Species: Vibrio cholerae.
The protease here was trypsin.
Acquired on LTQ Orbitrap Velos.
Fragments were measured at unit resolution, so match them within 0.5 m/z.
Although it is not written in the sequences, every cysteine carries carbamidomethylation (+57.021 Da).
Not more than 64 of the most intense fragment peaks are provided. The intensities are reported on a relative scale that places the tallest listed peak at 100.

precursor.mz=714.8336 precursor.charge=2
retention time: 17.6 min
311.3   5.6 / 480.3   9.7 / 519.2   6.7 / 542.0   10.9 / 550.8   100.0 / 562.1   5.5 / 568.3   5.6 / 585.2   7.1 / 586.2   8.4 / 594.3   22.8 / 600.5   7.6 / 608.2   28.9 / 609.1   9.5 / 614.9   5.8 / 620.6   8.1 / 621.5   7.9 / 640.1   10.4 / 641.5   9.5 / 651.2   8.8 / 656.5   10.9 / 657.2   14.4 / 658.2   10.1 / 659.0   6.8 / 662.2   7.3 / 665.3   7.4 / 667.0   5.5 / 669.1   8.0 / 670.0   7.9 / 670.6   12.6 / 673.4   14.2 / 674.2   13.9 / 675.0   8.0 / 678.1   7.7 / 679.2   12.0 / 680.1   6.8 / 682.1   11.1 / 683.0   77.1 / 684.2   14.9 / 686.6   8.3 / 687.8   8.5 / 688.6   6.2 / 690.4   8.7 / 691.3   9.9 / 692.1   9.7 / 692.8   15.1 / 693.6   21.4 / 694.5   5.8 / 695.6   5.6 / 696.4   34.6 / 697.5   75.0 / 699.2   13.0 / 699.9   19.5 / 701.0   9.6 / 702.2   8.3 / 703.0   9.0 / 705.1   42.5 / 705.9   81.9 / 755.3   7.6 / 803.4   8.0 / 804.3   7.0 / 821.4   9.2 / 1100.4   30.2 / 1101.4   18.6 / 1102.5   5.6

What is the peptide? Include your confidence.
IGASPM(+15.99)TFGAAM(+15.99)SR (99%)

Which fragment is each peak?
y10++ = 550.8, p-H2O++ = 705.9, y10 = 1100.4, y6 = 608.2, y11++ = 594.3, y10 13C = 1101.4, b7 = 674.2, y4 = 480.3, y6 13C = 609.1, b8 = 821.4, b8-H2O = 803.4, b7 13C = 675.0, y7 = 755.3

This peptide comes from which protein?
Outer membrane protein beta-barrel domain-containing protein (FXE67_14160, A0A2R8ECZ1), residues 41 to 54; number of other genes with the same peptide: 2.

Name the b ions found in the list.
b7 and b8.